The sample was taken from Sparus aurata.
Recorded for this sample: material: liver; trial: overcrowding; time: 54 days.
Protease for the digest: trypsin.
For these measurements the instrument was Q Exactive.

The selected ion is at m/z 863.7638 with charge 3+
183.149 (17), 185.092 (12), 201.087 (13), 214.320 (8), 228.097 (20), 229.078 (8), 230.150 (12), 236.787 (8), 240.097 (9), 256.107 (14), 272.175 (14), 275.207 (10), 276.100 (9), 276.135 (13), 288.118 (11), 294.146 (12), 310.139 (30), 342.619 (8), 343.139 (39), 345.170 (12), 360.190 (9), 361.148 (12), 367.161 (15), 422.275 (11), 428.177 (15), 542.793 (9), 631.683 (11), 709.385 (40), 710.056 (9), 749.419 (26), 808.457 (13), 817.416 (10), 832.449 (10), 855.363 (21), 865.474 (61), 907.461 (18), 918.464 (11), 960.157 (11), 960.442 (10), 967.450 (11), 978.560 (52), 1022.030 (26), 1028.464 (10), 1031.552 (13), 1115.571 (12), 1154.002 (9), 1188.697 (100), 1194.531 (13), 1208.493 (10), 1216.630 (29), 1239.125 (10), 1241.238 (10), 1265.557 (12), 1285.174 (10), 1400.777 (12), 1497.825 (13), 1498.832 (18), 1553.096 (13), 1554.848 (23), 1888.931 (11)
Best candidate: SSWWGGVQM(+15.99)GPPDPILGVSEAFKK (confidence 98%)
Intensity explained: 52% | Bond coverage: 12 of 23 | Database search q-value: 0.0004 | Protein: Aspartate aminotransferase (GOT2, A0A671UCE4) | Position in protein: 28-51 | Taxon: Sparus aurata | Peptide ends: one end was not made by the enzyme | Order taken from the database: S1-W3, G5-M9, P12-D13, P14-I15, S19-A21
Matched peaks:
275.207  y2
422.275  y3
709.385  y6
808.457  y7
865.474  y8
978.560  y9
1188.697  y11
1400.777  y13
1497.825  y14
749.419  y14^2
1554.848  y15
1022.030  y20^2
361.148  b3
343.139  b3-H2O
201.087  internal EA
276.100  internal QM(+15.99)
288.118  internal SEA
310.139  internal PPD
367.161  internal GPPD
1498.832  y14 iso1